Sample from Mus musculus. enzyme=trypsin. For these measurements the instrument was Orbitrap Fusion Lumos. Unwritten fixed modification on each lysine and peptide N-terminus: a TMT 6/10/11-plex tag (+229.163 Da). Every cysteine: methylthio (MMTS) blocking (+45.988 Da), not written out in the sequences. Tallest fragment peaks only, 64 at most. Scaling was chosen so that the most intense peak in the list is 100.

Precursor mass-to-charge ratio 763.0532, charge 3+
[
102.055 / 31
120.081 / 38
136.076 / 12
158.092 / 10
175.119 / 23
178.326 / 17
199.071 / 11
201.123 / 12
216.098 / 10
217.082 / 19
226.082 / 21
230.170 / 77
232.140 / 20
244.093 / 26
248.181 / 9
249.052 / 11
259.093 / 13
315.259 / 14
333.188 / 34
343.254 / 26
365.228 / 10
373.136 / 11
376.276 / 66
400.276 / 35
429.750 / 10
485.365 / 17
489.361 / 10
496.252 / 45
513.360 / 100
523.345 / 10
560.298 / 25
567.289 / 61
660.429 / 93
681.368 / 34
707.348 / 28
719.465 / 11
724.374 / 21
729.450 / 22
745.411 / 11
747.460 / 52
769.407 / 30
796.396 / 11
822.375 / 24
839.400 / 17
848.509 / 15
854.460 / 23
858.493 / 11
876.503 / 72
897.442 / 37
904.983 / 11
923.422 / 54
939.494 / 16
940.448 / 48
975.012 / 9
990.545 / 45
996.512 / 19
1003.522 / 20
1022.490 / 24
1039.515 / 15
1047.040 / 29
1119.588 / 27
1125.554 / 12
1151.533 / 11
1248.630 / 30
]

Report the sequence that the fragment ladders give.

Taking the precursor at m/z 763.0532 with its charge of 3+, we get a neutral mass of 2286.138 Da.

We read the y series from the C-terminus, starting from water plus a proton (19.018):
y1 175.119: +156.101 = R
y2 232.140: +57.021 = G
y3 333.188: +101.048 = T
y4 496.252: +163.064 = Y
y5 567.289: +71.037 = A
y6 724.374: +157.085 = R(+0.98)
y7 839.400: +115.026 = D
y8 940.448: +101.048 = T
y9 1039.515: +99.067 = V
Whole peptide (MH+) minus the last y ion: 1247.63 = a gap, left open

b series read N-terminus first; origin at a proton (1.007):
b1 343.254: +342.247 = L/I with the terminal +229.16
b2 400.276: +57.022 = G
b3 513.360: +113.084 = L/I
b4 660.429: +147.069 = F
b5 747.460: +87.031 = S
b6 876.503: +129.043 = E
b7 990.545: +114.042 = N
b8 1119.588: +129.043 = E
b9 1248.630: +129.042 = E

This spectrum was matched to IGIFSENEEVTDR[Deamidated]AYTGR, which has a computed mass of 2286.133 Da. Caveat: nothing in these steps tells L from I.

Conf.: highly likely
Fragment matches:
175.119,y1 +R
232.140,y2 +G
333.188,y3 +T
496.252,y4 +Y
567.289,y5 +A
724.374,y6 +R[Deamidated]
839.400,y7 +D
940.448,y8 +T
1039.515,y9 +V
343.254,b1 +I
400.276,b2 +G
513.360,b3 +I
660.429,b4 +F
747.460,b5 +S
876.503,b6 +E
990.545,b7 +N
1119.588,b8 +E
1248.630,b9 +E
158.092,y1-NH3
707.348,y6-NH3
822.375,y7-NH3
923.422,y8-NH3
1022.490,y9-NH3
1151.533,y10-NH3
729.450,b5-H2O
858.493,b6-H2O
315.259,a1
485.365,a3
719.465,a5
848.509,a6
199.071,internal-SE-H2O
201.123,internal-VT
216.098,internal-EN-CO
217.082,internal-SE
226.082,internal-EN-H2O
244.093,internal-EN
259.093,internal-EE
373.136,internal-ENE
102.055,Imm-E
120.081,Imm-F
136.076,Imm-Y
230.170,whole tag